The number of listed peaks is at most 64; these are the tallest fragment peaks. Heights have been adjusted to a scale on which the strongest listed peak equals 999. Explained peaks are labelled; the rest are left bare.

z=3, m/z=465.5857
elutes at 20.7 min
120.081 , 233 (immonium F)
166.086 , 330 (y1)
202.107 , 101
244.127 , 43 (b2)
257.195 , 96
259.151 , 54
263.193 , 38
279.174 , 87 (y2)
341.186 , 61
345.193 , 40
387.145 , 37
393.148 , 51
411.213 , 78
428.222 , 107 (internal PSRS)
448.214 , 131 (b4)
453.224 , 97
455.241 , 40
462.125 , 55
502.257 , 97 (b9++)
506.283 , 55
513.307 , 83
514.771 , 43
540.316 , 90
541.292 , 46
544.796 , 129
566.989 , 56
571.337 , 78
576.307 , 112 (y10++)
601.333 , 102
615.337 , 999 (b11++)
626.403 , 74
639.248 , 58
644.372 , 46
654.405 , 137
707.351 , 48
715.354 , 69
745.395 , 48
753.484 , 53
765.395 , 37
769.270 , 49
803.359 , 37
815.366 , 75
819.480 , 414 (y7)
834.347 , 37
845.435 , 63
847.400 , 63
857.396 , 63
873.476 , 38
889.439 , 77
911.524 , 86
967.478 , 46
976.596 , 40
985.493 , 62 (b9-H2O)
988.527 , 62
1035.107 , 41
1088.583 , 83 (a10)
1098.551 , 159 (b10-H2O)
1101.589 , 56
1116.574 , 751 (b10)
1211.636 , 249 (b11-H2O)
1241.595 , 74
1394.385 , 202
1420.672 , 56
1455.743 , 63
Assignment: KDGFQPSRSIIF (confidence 99%)
Modifications: none; Chemical formula: C64H99N17O18; Intensity explained: 54%; Bonds covered: 6 of 11; From protein: Transferrin receptor protein 1 (TFRC, P02786); Residues: 439-450; Organism: Homo sapiens; Neutral mass: 1393.735 Da

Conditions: organism=Homo sapiens. The sample: run type: fraction series; strain: IHW09052; material: HLA-homozygous B lymphoblastoid cells; medium: RPMI with 15% fetal bovine serum and sodium pyruvate; extract: HLA-DQ-bound peptides (SPVL3 antibody affinity eluate); fraction: RP-HPLC fraction 22. No digest: the peptides were measured without adding a protease. Run on TripleTOF 5600.